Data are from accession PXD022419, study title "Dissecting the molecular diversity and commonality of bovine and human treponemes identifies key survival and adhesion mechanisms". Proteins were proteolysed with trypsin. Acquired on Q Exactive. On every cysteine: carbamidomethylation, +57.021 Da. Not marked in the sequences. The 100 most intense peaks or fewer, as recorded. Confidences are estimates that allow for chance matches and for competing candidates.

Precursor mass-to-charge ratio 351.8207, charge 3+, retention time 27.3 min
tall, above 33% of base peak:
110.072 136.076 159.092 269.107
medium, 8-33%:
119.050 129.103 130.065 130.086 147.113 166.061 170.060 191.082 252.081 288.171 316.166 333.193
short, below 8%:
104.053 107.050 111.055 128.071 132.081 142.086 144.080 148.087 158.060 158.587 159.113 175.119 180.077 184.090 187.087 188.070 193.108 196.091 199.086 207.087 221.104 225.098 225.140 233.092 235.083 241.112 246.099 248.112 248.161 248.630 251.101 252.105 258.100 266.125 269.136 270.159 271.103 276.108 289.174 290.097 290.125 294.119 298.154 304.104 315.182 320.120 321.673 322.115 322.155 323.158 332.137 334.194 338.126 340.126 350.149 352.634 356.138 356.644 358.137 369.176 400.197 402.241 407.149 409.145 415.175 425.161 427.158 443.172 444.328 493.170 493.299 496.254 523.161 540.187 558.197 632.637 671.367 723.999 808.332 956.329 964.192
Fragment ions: 104.053 [Imm-M]; 110.072 [Imm-H]; 129.103 [y1-H2O]; 130.086 [y1-NH3]; 136.076 [Imm-Y]; 147.113 [y1]; 158.587 [y2-NH3(2+)]; 159.092 [Imm-W]; 207.087 [internal HS-H2O]; 225.098 [internal HS]; 241.112 [a2]; 248.630 [y3(2+)]; 269.107 [b2]; 290.097 [internal SSD]; 315.182 [y2-H2O]; 316.166 [y2-NH3]; 322.155 [internal YW-CO]; 323.158 [internal YW-CO isotope]; 333.193 [y2]; 334.194 [y2 isotope]; 338.126 [b3-H2O]; 350.149 [internal YW]; 356.138 [b3]; 415.175 [a4]; 425.161 [b4-H2O]; 427.158 [internal HSSD]; 443.172 [b4]; 496.254 [y3]; 540.187 [b5-H2O]; 558.197 [b5]
Sequence: MHSSDYWK, 99%
Calculated mass: 1052.4386 Da
Precursor mass error: +1.6 ppm
Protein match: Formate acetyltransferase (pflB, A0AAE6IX37)
Position in protein: 2-9